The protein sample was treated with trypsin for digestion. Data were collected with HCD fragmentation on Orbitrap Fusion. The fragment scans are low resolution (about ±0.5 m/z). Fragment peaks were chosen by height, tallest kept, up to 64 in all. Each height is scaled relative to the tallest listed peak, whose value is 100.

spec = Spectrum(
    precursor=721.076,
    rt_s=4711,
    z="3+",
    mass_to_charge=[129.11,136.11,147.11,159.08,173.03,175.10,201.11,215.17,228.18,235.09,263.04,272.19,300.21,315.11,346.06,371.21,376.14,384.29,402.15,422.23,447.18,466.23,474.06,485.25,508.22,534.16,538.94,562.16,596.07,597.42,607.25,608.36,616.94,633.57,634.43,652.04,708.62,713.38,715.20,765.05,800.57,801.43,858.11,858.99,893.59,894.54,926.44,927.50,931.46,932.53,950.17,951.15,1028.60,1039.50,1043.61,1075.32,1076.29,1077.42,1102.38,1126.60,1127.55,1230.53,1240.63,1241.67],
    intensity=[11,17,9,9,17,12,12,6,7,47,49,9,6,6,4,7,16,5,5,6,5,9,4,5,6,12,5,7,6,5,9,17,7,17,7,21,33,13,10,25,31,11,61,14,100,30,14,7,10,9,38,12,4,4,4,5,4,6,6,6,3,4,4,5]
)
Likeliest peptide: DFIADAILSRKPQVVGIYR, 99%
Chemical formula: C99H161N27O27; Calculated monoisotopic mass: 2160.2055 Da; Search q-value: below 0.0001; Precursor neutral mass: 2160.206 Da
Peak annotations:
- imm Y, 136.11
- y(1), 175.10
- a(2), 235.09
- b(2), 263.04
- b(3), 376.14
- b(4), 447.18
- y(8)²⁺, 466.23
- y(4), 508.22
- y(14)³⁺ or a(5), 534.16
- b(5), 562.16
- y(5), 607.25
- y(10)²⁺, 608.36
- y(11)²⁺, 652.04
- y(12)²⁺, 708.62
- precursor-H2O³⁺, 715.20
- y(13)²⁺, 765.05
- y(14)²⁺, 800.57
- y(15)²⁺, 858.11
- y(16)²⁺, 893.59
- y(8), 931.46
- y(17)²⁺, 950.17
- b(11), 1230.53